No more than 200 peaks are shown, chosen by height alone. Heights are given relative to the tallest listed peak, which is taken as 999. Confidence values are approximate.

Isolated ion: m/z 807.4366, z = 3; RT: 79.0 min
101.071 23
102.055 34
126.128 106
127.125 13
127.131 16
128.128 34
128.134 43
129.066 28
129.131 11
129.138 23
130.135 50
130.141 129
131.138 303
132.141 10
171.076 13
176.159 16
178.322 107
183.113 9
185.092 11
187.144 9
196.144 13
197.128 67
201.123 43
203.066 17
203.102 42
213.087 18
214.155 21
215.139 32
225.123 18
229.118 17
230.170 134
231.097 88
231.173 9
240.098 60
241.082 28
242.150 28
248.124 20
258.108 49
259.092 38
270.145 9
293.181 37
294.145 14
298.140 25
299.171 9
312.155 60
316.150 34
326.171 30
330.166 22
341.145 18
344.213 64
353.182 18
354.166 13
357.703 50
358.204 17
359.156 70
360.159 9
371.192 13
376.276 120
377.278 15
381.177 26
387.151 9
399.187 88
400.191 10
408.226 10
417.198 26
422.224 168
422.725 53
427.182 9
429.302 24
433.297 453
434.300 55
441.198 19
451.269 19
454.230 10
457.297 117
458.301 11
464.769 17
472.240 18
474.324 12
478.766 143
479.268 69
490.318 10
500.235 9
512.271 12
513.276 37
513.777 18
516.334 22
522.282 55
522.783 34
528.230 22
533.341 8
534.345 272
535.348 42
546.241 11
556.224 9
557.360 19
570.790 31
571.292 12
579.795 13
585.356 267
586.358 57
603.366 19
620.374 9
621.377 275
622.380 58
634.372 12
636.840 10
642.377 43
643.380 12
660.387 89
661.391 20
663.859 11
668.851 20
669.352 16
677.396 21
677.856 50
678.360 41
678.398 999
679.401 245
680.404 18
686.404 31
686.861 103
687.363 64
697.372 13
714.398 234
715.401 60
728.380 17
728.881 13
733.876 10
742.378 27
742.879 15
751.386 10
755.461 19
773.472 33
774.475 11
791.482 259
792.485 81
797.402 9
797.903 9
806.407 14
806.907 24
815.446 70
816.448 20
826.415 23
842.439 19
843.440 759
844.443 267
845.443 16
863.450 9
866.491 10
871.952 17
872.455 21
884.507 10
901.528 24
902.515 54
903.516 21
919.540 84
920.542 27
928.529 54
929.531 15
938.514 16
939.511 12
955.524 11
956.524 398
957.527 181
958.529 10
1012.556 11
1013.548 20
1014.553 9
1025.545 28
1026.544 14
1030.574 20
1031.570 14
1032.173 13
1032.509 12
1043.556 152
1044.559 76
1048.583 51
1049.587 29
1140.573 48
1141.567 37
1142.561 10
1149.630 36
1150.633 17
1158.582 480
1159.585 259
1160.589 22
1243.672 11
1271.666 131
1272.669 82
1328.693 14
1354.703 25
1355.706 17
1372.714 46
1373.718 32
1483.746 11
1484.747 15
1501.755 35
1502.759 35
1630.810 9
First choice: (+229.16)-NLQEEISDLTEQLGSTGK(+229.16)
Estimated probability: 99%
Other possibilities: none in contention
Precursor mass error: +1.3 ppm | Bonds covered: 17 of 17 | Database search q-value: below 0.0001 | Protein's organism: Mus musculus | Order not fixed by the main ion series: none
Annotation:
376.276,y1
433.297,y2
534.345,y3
621.377,y4
678.398,y5
791.482,y6
919.540,y7
1048.583,y8
1149.630,y9
344.213,b1
457.297,b2
585.356,b3
714.398,b4
843.440,b5
956.524,b6
1043.556,b7
1158.582,b8
1271.666,b9
1372.714,b10
1501.755,b11
516.334,y3-H2O
603.366,y4-H2O
660.387,y5-H2O
773.472,y6-H2O
901.528,y7-H2O
902.515,y7-NH3
451.269,y7-H2O^2
1030.574,y8-H2O
697.372,b4-NH3
826.415,b5-NH3
938.514,b6-H2O
1025.545,b7-H2O
1140.573,b8-H2O
1354.703,b10-H2O
1483.746,b11-H2O
429.302,a2
557.360,a3
686.404,a4
815.446,a5
928.529,a6
1243.672,a9
183.113,IS-H2O internal
187.144,LT-CO internal
197.128,LT-H2O internal
201.123,IS internal
203.066,SD internal
203.102,TE-CO internal
213.087,TE-H2O internal
214.155,LQ-CO internal
215.139,LT internal
229.118,DL internal
231.097,TE internal
240.098,QE-H2O internal
241.082,EE-H2O internal
242.150,LQ internal
258.108,QE internal
259.092,EE internal
298.140,ISD-H2O internal
299.171,QLG internal
312.155,EIS-H2O internal
316.150,ISD internal
330.166,EIS internal
341.145,TEQ-H2O internal
353.182,LQE-H2O internal
359.156,TEQ internal
371.192,LQE internal
387.151,QEE internal
417.198,SDLT internal
472.240,LTEQ internal
500.235,LQEE internal
101.071,imm(Q)
102.055,imm(E)
230.170,whole tag
126.128,tag reporter
127.125,tag reporter
127.131,tag reporter
128.128,tag reporter
128.134,tag reporter
129.131,tag reporter
129.138,tag reporter
130.135,tag reporter
130.141,tag reporter
131.138,tag reporter
132.141,tag reporter iso1
231.173,whole tag iso1
360.159,TEQ internal iso1
377.278,y1 iso1
434.300,y2 iso1
458.301,b2 iso1
535.348,y3 iso1
586.358,b3 iso1
622.380,y4 iso1
661.391,y5-H2O iso1
679.401,y5 iso1
680.404,y5 iso2
715.401,b4 iso1
774.475,y6-H2O iso1
792.485,y6 iso1
816.448,a5 iso1
844.443,b5 iso1
845.443,b5 iso2
903.516,y7-NH3 iso1
920.542,y7 iso1
929.531,a6 iso1
939.511,b6-H2O iso1
957.527,b6 iso1
958.529,b6 iso2
1026.544,b7-H2O iso1
1031.570,y8-H2O iso1
1044.559,b7 iso1
1049.587,y8 iso1
1141.567,b8-H2O iso1
1142.561,b8-H2O iso2
1150.633,y9 iso1
1159.585,b8 iso1
1160.589,b8 iso2
1272.669,b9 iso1
1355.706,b10-H2O iso1
1373.718,b10 iso1
1484.747,b11-H2O iso1
1502.759,b11 iso1

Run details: This sample is of Mus musculus origin. Digestion enzyme: trypsin. The spectra were recorded on Orbitrap Fusion Lumos.